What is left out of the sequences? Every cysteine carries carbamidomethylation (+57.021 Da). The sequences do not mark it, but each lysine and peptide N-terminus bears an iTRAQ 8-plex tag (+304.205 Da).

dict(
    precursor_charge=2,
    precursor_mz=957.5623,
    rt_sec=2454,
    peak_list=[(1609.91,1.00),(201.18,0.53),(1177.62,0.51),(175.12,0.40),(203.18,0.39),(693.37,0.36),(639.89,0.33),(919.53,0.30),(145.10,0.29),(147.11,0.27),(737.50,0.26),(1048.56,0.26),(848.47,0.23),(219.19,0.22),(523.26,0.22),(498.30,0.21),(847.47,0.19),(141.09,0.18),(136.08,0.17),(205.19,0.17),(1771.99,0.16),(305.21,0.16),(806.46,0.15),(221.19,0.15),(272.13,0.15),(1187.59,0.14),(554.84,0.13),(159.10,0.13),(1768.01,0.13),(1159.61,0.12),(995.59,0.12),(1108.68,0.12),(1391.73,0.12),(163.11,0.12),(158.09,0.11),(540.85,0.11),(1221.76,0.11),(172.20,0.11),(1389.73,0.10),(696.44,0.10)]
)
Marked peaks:
m/z 1177.62: y(10)
m/z 175.12: y(1)
m/z 693.37: y(6)
m/z 639.89: b(6) 2+
m/z 919.53: y(8)
m/z 737.50: b(1)
m/z 1048.56: y(9)
m/z 523.26: y(4)
m/z 136.08: Y immonium
m/z 806.46: y(7)
m/z 272.13: y(2)-NH3
m/z 1159.61: y(10)-H2O
m/z 995.59: b(3)
m/z 1108.68: b(4)
m/z 158.09: y(1)-NH3
m/z 1221.76: b(5)
m/z 696.44: b(7) 2+
Putative peptide: KEELIGIAYNR
Certainty: 99%
Mods: only the fixed ones; Calculated mass: 1913.1196 Da; Mass error: -5.0 ppm; Cleavages seen: 8 of 10; Organism: Capra hircus; Measured neutral mass: 1913.110 Da; Order not shown by the fragments: A8-N10

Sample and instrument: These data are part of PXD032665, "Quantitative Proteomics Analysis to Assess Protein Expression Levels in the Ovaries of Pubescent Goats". Taxonomy: Capra hircus. The sample: strain: Anhui white goat; material: ovary; itraq mix: prepubertal and pubertal ovaries. Proteins were proteolysed with trypsin. Source instrument: Q Exactive HF.